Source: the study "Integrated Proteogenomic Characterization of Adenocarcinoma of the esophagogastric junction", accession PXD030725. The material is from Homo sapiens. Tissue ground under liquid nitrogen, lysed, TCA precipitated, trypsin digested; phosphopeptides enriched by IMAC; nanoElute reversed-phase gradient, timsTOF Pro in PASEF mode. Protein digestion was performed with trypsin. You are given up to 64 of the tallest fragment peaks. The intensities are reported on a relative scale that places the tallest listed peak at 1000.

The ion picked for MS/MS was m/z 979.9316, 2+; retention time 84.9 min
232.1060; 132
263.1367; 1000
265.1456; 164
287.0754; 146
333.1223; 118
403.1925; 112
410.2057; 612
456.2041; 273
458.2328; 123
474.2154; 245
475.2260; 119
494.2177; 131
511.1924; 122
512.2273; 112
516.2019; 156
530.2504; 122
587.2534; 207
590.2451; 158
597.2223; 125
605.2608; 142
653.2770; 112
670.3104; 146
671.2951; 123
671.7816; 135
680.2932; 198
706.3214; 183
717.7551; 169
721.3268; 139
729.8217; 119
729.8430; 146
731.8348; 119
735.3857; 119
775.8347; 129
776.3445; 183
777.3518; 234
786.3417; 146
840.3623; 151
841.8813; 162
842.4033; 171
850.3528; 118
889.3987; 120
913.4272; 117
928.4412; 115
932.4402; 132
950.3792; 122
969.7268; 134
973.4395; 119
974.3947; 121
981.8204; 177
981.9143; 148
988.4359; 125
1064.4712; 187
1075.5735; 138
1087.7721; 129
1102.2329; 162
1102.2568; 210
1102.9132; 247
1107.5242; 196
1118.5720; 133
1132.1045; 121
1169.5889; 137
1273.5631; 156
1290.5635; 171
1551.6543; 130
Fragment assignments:
263.1367 y2
410.2057 y3
474.2154 b5
605.2608 b6
1290.5635 b14
456.2041 b5-H2O
587.2534 b6-H2O
974.3947 b11-NH3
Candidate: ADSTVMGGNSAGELC(cam)VFPF
Probability: 90%
Other possibilities: nothing close
Modified residues: carbamidomethylation on C15 | Chemical formula: C84H127N21O29S2 | Calculated monoisotopic mass: 1957.8550 Da | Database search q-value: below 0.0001 | Source protein: Matrix metalloproteinase-9 (MMP9, P14780) | Location: 333-351 | Residues whose order the peaks leave open: A1-V5, G7-L14, C15-V16, P18-F19